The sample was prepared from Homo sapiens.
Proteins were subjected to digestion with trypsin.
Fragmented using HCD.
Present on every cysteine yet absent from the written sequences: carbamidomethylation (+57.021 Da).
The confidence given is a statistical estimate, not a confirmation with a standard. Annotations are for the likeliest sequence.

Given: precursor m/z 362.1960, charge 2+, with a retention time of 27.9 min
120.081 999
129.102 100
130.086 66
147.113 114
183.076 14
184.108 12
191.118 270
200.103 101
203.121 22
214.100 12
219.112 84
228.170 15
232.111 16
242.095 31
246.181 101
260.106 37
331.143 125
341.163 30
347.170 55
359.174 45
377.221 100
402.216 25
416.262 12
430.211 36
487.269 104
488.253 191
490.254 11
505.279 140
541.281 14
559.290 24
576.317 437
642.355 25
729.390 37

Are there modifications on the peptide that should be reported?
No modifications to list.

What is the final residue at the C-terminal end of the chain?
Lysine, written K.

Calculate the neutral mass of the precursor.
Take the m/z, subtract 1.00728, multiply what remains by 2, and you get 722.377 Da.

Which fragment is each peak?
| m/z | ion |
|---|---|
| 147.113 | y1 +K |
| 246.181 | y2 +V |
| 377.221 | y3 +M |
| 505.279 | y4 +Q |
| 576.317 | y5 +A |
| 219.112 | b2 +FA |
| 347.170 | b3 +Q |
| 129.102 | y1-H2O |
| 130.086 | y1-NH3 |
| 228.170 | y2-H2O |
| 487.269 | y4-H2O |
| 488.253 | y4-NH3 |
| 559.290 | y5-NH3 |
| 191.118 | a2 |
| 200.103 | AQ internal |
| 232.111 | QM-CO internal |
| 260.106 | QM internal |
| 331.143 | AQM internal |
| 359.174 | QMV internal |
| 430.211 | AQMV internal |
| 120.081 | imm(F) |

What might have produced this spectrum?
1. FAQMVK	almost certain